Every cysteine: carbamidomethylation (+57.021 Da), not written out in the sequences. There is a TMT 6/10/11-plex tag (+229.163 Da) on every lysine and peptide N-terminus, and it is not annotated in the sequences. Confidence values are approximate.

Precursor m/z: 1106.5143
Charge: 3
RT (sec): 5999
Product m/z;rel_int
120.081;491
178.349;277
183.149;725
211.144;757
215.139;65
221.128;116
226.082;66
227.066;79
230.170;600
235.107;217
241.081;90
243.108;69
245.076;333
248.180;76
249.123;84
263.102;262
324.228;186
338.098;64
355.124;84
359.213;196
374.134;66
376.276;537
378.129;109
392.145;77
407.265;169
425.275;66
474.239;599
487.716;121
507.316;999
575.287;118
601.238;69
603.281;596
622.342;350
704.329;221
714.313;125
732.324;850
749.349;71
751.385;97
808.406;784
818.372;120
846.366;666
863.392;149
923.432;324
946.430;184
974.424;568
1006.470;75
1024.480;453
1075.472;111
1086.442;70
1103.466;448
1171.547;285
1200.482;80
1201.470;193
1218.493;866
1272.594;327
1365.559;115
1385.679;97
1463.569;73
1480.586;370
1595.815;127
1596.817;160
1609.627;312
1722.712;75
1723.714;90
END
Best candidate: EDEENQEDFDELPLLTFTDGEDMK (99%)
Modified residues: only the fixed ones
Monoisotopic mass: 3316.5223 Da
Precursor error: -0.4 ppm
Explained intensity: 93%
Bond coverage: 22 of 23
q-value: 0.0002
Protein: Transport and Golgi organization protein 1 homolog (MIA3, Q5JRA6)
Residues: 317-340
Protein's organism: Homo sapiens
Order not shown by the fragments: P13-L14
Fragment ions: 376.276 is y1+, 507.316 is y2+, 622.342 is y3+, 751.385 is y4+, 808.406 is y5+, 923.432 is y6+, 1024.480 is y7+, 1171.547 is y8+, 1272.594 is y9+, 1385.679 is y10+, 1595.815 is y12+, 359.213 is b1+, 474.239 is b2+, 603.281 is b3+, 732.324 is b4+, 846.366 is b5+, 974.424 is b6+, 1103.466 is b7+, 1218.493 is b8+, 1365.559 is b9+, 1480.586 is b10+, 1609.627 is b11+, 1722.712 is b12+, 1006.470 is y7-H2O+, 714.313 is b4-H2O+, 1086.442 is b7-NH3+, 1200.482 is b8-H2O+, 1201.470 is b8-NH3+, 1463.569 is b10-NH3+, 575.287 is a3+, 704.329 is a4+, 818.372 is a5+, 946.430 is a6+, 1075.472 is a7+, 183.149 is internal-LP-CO, 211.144 is internal-LP, 215.139 is internal-LT, 221.128 is internal-TF-CO, 227.066 is internal-DE-H2O, 235.107 is internal-DF-CO, 243.108 is internal-NQ, 245.076 is internal-DE, 249.123 is internal-TF, 263.102 is internal-DF, 324.228 is internal-LPL, 374.134 is internal-EDF-H2O, 378.129 is internal-DFD, 392.145 is internal-EDF, 425.275 is internal-PLLT, 120.081 is imm F, 230.170 is whole tag, 1596.817 is y12+ isotope, 1723.714 is b12+ isotope

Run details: Species listed for the study: Homo sapiens and Mus musculus. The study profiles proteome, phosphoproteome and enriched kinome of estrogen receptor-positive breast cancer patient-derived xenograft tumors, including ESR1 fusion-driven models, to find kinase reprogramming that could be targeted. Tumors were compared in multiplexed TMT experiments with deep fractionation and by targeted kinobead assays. Sample details: material: patient-derived xenograft tumor; clinical group: ER-positive breast cancer; fraction: 04. Peptides were generated by digestion with trypsin. Instrument and fragmentation method: LTQ Orbitrap, HCD.